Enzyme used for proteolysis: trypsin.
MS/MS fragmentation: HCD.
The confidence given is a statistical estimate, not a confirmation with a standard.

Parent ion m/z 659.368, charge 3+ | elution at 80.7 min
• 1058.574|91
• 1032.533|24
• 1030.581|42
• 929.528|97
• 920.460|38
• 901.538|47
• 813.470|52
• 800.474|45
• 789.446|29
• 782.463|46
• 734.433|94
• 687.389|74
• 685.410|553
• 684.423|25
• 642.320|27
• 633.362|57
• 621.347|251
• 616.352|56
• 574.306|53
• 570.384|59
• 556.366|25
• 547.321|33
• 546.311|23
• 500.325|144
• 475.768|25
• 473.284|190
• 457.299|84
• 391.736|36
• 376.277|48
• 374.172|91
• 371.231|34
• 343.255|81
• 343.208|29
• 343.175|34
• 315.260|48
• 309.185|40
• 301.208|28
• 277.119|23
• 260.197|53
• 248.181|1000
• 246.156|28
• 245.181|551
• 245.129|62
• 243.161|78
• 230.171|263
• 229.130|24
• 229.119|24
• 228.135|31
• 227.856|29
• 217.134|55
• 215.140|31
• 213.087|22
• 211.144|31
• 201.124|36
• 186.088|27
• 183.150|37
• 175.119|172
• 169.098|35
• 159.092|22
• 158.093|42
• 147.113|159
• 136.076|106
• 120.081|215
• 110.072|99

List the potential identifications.
1. (tmt)-LYDIPLNEELTTVAR: 0.99

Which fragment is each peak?
136.08 (Imm-Y) | 158.09 (y1-NH3) | 175.12 (y1) | 229.13 (y2-NH3) | 230.17 (tag ion) | 246.16 (y2) | 315.26 (a1) | 343.26 (b1) | 547.32 (y5) | 621.35 (b3) | 734.43 (b4) | 789.45 (y7) | 813.47 (b5-H2O) | 1032.53 (y9)

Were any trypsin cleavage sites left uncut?
Count: 0.

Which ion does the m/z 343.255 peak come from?
At m/z 343.255 the ion is b1, which denotes the first residue (L), charge 1+.

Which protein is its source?
Diphosphomevalonate decarboxylase (Mvd, Q9VXQ3), residues 130 to 144.